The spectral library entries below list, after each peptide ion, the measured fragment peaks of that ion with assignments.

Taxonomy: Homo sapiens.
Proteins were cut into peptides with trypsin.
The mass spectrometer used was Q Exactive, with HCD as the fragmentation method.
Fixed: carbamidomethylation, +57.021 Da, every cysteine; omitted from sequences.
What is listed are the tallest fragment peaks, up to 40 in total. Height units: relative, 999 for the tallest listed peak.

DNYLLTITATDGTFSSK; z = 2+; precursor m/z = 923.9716
* 129.103, 147 <y1-H2O>
* 136.077, 276 <imm. Y>
* 147.114, 102 <y1>
* 159.093, 121
* 230.079, 839 <b2>
* 242.152, 94
* 321.179, 116 <y3>
* 365.149, 166 <a3>
* 393.145, 999 <b3>
* 394.142, 166
* 461.211, 90
* 468.254, 122 <y4>
* 489.209, 89 <b4-NH3>
* 506.230, 357 <b4>
* 589.269, 146
* 619.308, 99 <b5>
* 626.321, 312 <y6>
* 702.355, 201 <b6-H2O>
* 703.346, 118 <b6-NH3>
* 741.339, 140 <y7>
* 759.464, 158
* 842.403, 275 <y8>
* 906.444, 113
* 907.480, 114
* 913.442, 291 <y9>
* 936.441, 96
* 1014.485, 763 <y10>
* 1016.480, 107
* 1077.542, 101
* 1127.574, 336 <y11>
* 1201.587, 113
* 1210.576, 92 <y12-H2O>
* 1228.628, 687 <y12>
* 1229.612, 422
* 1230.586, 140
* 1295.677, 132
* 1323.663, 93 <y13-H2O>
* 1341.693, 373 <y13>
* 1454.756, 103 <y14>
* 1532.740, 137
Chance of being right: 0.99